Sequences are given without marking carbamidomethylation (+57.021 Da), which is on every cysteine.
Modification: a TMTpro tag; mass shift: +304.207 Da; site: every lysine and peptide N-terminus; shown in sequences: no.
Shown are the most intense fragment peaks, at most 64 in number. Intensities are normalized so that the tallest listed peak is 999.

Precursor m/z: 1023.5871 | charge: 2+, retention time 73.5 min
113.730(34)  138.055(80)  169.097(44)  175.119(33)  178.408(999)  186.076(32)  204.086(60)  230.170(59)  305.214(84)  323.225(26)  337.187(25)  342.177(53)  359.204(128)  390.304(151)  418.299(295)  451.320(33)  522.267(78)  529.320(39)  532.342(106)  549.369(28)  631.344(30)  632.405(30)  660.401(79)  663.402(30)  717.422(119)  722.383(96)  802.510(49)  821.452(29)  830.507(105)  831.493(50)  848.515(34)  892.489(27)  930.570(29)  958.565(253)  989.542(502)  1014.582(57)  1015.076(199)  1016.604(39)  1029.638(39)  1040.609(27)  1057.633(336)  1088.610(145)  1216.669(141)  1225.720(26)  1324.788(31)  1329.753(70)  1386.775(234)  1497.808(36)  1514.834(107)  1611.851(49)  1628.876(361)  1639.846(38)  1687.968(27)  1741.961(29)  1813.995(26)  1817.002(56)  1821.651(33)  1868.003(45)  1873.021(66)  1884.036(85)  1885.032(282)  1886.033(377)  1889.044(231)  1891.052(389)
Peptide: INQGLQVPAVSLYPSR (confidence 99%)
Modifications: only the fixed ones
Precursor mass error: +0.1 ppm
Share of listed intensity explained: 57%
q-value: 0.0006
Source protein: Rap guanine nucleotide exchange factor 2 (RAPGEF2, Q9Y4G8)
Species: Homo sapiens
Precursor neutral mass: 2045.160 Da
Stretches of unproven order: S11-L12, P14-S15
Ions assigned: 989.542: y9, 1628.876: y15, 1057.633: b7, 418.299: b1, 958.565: b6, 1386.775: y13, 1015.076: precursor-NH3^2, 390.304: a1, 1088.610: y10, 1216.669: y11, 359.204: y3, 717.422: b4, 1514.834: y14, 532.342: b2, 830.507: b5, 722.383: y6, 305.214: tag ion, 660.401: b3, 522.267: y4, 1329.753: y12, 1014.582: precursor-H2O^2, 342.177: y3-NH3, 802.510: a5, 1611.851: y15-NH3, 169.097: internal PA, 1029.638: a7, 1497.808: y14-NH3, 175.119: y1, 1324.788: b10, 632.405: a3, 631.344: internal PAVSLY, 930.570: a6, 821.452: y7, 1687.968: b13, 892.489: y8, 1040.609: b7-NH3, 1225.720: b9

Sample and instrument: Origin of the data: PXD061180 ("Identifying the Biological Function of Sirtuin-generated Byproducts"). Sample origin: Homo sapiens. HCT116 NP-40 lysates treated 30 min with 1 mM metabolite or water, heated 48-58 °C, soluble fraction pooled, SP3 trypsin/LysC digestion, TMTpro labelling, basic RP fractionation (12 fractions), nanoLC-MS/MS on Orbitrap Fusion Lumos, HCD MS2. Experimental condition: strain: HCT116; material: cell lysate; extract: soluble fraction after 48-58 °C heat gradient; multiplexed treatments: water control, O-acetyl-ADP-ribose, ADP-ribose, nicotinamide, NAD, AMP (1 mM each). Proteolytic enzyme: trypsin. Acquired on Orbitrap Fusion Lumos with HCD.